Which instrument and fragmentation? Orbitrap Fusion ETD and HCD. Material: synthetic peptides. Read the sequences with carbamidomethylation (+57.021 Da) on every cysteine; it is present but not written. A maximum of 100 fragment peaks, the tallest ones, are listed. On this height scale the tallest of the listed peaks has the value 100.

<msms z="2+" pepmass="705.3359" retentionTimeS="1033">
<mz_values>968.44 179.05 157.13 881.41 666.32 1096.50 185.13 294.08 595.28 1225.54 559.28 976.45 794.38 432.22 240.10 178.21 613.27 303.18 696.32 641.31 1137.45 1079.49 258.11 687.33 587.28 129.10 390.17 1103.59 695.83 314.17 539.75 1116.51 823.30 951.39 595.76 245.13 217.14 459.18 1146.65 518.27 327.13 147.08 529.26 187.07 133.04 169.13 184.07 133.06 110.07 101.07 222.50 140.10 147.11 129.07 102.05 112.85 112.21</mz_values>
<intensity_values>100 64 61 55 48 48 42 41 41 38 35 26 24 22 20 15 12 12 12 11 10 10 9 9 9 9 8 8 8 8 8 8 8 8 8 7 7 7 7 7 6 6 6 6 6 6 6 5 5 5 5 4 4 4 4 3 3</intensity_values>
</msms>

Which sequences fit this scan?
AIEQSSQAYEQR
Estimated confidence: 99%

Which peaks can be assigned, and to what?
101.07 [imm Q]; 102.05 [imm E]; 157.13 [a(2)]; 185.13 [b(2)]; 240.10 [EQ-H2O internal]; 258.11 [EQ internal]; 303.18 [y(2)]; 314.17 [b(3)]; 432.22 [y(3)]; 529.26 [b(5)]; 539.75 [y(9)-H2O++]; 595.28 [y(4)]; 613.27 [y(10)++]; 666.32 [y(5)]; 696.32 [precursor-H2O++]; 794.38 [y(6)]; 881.41 [y(7)]; 968.44 [y(8)]; 1079.49 [y(9)-NH3]; 1096.50 [y(9)]; 1225.54 [y(10)]

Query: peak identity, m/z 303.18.
What appears at m/z 303.18 is y(2), namely the last 2 residues (QR), charge 1+.

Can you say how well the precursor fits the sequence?
The error is -0.7 ppm relative to the theoretical m/z of 705.3364.